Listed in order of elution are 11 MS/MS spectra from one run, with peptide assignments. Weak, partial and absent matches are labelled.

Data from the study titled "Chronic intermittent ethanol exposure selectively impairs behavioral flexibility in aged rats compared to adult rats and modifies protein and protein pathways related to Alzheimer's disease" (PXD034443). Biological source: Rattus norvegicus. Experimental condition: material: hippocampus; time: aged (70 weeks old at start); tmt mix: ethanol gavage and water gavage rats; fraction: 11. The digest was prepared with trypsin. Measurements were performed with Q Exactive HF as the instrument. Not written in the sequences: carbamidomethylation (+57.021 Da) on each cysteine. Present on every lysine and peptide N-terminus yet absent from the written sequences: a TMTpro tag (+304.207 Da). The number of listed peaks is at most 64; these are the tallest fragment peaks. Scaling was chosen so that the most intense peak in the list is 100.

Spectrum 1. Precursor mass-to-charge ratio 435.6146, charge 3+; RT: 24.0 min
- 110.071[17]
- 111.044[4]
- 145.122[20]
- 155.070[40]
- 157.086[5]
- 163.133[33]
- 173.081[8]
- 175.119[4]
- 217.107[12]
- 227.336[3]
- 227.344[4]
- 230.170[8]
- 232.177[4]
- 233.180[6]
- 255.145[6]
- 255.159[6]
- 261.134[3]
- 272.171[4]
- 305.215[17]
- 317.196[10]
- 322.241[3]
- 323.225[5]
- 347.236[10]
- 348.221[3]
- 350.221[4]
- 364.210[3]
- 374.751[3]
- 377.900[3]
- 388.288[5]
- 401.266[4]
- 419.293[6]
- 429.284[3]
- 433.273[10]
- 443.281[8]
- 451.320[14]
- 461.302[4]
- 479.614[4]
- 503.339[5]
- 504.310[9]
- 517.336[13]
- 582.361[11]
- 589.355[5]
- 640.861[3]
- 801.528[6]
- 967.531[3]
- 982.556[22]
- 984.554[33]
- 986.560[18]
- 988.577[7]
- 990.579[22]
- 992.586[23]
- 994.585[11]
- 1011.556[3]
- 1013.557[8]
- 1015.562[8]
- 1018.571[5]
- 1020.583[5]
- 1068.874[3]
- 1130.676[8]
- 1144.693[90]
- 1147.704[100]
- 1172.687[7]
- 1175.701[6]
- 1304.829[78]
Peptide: unassigned

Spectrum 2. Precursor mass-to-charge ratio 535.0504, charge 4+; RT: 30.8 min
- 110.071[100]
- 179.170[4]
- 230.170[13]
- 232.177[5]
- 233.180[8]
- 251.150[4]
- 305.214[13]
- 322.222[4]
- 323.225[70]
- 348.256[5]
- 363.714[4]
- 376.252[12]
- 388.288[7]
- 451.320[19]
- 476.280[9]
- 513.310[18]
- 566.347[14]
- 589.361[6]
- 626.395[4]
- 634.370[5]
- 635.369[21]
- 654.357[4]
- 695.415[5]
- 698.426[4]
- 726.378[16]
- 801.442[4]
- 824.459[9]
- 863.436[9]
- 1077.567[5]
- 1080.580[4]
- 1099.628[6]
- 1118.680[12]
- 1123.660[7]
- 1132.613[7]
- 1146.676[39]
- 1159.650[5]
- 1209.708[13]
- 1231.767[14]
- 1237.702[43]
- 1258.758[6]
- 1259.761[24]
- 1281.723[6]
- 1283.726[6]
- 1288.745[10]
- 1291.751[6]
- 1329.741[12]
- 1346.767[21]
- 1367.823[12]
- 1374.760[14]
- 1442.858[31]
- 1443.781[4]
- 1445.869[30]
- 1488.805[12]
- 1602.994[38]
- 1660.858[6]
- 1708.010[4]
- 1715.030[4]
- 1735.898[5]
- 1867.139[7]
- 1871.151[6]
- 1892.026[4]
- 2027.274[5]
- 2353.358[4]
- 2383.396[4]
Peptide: unknown

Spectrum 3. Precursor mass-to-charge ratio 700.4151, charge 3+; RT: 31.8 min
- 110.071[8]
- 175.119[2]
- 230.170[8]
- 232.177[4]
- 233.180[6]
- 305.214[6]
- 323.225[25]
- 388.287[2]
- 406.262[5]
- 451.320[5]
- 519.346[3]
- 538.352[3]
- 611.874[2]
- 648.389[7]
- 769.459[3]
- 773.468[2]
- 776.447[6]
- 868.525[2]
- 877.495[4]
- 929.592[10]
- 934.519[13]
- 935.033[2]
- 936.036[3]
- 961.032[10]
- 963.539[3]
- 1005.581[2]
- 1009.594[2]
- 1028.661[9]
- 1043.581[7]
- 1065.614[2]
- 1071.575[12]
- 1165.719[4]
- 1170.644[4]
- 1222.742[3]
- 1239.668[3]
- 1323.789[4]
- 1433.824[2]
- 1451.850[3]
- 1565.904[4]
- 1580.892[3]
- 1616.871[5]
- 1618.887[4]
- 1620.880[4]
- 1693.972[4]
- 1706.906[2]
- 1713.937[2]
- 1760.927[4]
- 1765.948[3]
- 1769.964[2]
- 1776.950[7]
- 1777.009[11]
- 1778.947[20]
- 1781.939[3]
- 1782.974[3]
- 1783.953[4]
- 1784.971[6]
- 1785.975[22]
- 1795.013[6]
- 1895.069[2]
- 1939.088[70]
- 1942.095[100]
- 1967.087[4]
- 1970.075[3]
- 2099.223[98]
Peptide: TELQNTLRTLSSK
Posterior probability: 40%
Runners-up: TELQTNLRTLSSK 20%; none of these 40%
Fragment assignments for the first candidate: 305.214 (cleaved tag), 406.262 (b1), 451.320 (y1), 538.352 (y2), 648.389 (b3), 776.447 (b4), 1323.789 (y9), 1451.850 (y10), 1693.972 (y12), 2099.223 (p)

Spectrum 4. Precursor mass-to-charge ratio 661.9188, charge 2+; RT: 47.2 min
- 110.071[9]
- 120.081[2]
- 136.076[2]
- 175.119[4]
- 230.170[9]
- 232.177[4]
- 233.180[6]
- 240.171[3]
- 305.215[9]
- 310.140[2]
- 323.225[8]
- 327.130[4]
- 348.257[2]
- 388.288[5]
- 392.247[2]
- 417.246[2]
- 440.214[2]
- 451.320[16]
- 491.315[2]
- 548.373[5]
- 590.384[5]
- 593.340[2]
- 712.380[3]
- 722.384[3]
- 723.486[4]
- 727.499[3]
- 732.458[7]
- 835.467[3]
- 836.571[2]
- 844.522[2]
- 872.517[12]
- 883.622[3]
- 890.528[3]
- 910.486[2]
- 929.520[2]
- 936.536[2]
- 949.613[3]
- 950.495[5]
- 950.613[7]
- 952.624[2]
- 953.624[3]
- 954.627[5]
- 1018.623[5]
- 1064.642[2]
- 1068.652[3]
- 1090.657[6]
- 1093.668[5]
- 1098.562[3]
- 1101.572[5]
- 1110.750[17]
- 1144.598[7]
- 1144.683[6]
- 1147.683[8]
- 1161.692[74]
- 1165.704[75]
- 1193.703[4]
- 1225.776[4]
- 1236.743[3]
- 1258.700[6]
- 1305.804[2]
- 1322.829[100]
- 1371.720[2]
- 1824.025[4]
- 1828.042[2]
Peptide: SVAVNPK
Posterior probability: 25%
Runners-up: SLRGGPK 15%; none of these 60%
Fragment assignments for the first candidate: 305.215 (cleaved tag), 392.247 (b1), 451.320 (y1), 491.315 (b2), 548.373 (y2), 844.522 (a6), 872.517 (b6), 1322.829 (p)

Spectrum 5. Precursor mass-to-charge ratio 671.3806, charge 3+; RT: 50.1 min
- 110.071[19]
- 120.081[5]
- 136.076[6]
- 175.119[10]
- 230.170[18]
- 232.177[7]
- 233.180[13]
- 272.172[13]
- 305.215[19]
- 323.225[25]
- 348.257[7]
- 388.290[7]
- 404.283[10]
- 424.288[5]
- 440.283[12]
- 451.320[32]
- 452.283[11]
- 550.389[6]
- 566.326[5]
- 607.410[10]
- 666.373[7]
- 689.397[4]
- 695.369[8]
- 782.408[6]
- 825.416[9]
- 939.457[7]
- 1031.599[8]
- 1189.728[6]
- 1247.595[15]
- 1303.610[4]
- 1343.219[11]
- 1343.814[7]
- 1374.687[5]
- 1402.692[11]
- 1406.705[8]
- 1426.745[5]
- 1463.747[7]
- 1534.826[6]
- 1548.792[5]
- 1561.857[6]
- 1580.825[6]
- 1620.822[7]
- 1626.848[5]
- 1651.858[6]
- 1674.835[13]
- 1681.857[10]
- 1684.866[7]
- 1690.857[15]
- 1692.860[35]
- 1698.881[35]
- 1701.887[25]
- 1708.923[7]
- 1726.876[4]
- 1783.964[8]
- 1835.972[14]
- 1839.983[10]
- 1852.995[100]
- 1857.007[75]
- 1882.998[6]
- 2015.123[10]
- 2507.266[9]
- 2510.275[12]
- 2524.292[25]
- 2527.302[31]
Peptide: unassigned

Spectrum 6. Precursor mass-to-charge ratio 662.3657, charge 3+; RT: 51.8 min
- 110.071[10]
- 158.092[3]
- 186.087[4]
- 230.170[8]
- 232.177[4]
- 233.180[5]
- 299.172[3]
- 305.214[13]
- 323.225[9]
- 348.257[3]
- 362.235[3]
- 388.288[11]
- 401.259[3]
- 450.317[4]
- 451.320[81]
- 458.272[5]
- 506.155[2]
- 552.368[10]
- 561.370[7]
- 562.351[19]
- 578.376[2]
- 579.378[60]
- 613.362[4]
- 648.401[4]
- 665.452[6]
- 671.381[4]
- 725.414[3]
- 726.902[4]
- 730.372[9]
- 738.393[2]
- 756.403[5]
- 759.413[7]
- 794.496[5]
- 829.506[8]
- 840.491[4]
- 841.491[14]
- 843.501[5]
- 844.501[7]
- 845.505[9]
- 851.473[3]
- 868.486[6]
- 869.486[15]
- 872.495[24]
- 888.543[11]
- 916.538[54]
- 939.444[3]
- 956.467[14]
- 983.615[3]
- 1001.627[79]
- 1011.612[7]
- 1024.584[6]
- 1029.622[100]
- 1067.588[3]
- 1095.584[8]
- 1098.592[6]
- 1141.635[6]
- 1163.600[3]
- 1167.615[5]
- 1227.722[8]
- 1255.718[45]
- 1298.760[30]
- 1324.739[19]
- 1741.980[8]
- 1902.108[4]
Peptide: not identified

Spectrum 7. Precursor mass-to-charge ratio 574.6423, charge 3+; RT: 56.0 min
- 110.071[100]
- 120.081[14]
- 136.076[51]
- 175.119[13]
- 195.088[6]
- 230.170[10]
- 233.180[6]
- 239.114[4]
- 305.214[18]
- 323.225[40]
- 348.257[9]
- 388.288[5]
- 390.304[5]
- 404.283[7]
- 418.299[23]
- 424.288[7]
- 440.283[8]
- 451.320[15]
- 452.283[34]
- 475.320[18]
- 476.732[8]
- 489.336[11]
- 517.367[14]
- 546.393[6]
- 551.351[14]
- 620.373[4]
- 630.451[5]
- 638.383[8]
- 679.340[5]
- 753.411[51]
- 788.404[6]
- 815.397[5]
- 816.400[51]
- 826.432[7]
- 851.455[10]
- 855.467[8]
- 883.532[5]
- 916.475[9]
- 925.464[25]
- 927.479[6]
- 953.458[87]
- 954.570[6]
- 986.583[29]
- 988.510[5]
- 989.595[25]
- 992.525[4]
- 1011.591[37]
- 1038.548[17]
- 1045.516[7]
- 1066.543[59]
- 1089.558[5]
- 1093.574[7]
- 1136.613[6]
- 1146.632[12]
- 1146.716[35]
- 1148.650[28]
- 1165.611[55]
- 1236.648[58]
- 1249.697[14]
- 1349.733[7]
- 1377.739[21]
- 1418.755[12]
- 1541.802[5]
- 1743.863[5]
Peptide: unassigned

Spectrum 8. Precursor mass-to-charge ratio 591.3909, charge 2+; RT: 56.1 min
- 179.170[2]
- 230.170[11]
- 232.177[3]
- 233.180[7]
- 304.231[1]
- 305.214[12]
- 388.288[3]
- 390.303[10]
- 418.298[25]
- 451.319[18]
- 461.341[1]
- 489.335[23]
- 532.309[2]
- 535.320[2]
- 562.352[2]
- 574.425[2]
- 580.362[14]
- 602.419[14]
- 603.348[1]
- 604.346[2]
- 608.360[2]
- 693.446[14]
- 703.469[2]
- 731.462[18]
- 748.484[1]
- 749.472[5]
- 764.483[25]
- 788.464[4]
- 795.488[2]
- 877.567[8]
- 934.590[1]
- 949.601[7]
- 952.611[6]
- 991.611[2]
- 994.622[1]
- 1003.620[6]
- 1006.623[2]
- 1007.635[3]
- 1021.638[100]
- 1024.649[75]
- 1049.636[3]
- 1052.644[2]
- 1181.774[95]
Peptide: not identified

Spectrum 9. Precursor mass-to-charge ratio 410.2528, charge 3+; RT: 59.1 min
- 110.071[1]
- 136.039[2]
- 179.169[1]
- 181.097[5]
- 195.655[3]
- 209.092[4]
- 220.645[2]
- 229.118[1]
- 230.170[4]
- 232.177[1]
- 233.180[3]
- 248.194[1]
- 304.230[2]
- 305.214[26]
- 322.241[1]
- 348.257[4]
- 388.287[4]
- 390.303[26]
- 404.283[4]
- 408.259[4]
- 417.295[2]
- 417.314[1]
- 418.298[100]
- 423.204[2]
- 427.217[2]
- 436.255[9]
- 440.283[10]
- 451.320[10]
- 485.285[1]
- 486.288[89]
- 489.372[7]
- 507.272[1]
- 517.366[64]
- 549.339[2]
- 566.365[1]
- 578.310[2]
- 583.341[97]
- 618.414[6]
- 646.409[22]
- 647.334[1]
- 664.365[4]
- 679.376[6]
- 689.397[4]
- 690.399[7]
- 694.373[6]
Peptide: no reliable match

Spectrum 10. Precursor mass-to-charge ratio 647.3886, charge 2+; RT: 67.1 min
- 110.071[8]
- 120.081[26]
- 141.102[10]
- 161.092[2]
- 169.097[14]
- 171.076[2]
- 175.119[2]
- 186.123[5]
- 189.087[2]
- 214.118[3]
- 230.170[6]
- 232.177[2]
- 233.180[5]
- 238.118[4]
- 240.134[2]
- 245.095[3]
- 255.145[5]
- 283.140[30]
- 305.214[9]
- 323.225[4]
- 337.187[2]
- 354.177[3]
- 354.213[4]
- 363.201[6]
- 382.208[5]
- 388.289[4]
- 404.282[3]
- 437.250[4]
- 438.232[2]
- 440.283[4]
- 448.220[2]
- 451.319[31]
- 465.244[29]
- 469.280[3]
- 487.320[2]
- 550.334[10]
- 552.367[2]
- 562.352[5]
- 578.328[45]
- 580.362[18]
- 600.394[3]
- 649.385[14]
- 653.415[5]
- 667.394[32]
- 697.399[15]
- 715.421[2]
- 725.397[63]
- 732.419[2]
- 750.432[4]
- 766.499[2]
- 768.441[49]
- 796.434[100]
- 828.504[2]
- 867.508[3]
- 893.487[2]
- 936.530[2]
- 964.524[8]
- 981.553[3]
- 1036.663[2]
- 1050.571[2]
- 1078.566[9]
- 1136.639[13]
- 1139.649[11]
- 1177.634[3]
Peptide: unknown

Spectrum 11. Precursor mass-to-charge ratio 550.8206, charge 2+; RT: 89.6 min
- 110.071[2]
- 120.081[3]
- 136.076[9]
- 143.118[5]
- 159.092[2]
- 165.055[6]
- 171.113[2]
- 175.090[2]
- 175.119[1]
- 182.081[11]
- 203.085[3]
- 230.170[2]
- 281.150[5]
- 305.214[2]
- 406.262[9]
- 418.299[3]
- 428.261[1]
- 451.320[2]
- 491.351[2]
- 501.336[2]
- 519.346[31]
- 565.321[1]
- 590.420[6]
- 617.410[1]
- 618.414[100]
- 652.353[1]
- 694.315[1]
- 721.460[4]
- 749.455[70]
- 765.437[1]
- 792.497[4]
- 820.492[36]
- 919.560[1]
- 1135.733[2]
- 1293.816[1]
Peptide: unknown